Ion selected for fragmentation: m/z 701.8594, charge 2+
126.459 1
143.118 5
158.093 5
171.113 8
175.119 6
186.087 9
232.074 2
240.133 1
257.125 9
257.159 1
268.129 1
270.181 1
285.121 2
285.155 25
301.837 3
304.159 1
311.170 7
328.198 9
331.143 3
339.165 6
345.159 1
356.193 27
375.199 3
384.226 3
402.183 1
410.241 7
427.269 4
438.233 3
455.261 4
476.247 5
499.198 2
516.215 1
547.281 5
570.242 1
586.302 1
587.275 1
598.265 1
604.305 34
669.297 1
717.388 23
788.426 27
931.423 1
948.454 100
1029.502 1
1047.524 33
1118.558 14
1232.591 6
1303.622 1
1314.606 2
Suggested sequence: VANAVC(+57.02)ALGATAER (99%)
Mods: carbamidomethylation on C6
Formula: C57H99N19O20S
Precursor mass error: +0.6 ppm
Explained intensity: 90%
Bonds covered: 12 of 13
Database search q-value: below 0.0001
Protein: Adenylosuccinate lyase (SMACR_05360, A0A8S8ZNG2)
Protein positions: 230-243
Protein's organism: Sordaria macrospora
Observed mass: 1401.704 Da
Assigned peaks: {"a2": 143.118, "y1-NH3": 158.093, "b2": 171.113, "y1": 175.119, "internal AN": 186.087, "internal C(+57.02)A": 232.074, "internal ANA": 257.125, "a3": 257.159, "b3-NH3": 268.129, "b3": 285.155, "y2": 304.159, "a4": 328.198, "internal AVC(+57.02)": 331.143, "b4-NH3": 339.165, "internal C(+57.02)AL": 345.159, "b4": 356.193, "y3": 375.199, "internal AVC(+57.02)A": 402.183, "a5": 427.269, "b5-NH3": 438.233, "b5": 455.261, "y4": 476.247, "y5": 547.281, "y6-NH3": 587.275, "b6-NH3": 598.265, "y6": 604.305, "b7-NH3": 669.297, "y7": 717.388, "y8": 788.426, "y9-NH3": 931.423, "y9": 948.454, "y10": 1047.524, "y11": 1118.558}

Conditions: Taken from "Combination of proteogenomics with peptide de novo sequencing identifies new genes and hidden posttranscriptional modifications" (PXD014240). The sample material stems from Sordaria macrospora. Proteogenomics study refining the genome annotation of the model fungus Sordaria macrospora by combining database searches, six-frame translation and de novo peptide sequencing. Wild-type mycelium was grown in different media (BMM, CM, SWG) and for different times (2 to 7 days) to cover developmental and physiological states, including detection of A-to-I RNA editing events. Recorded for this sample: strain: R19027 (wild type); genotype: wild type; genome: PRJNA391581; material: mycelium; time: 7 days; medium: BMM liquid medium; method: trypsin digestion, pH 8. The proteins had been digested by trypsin.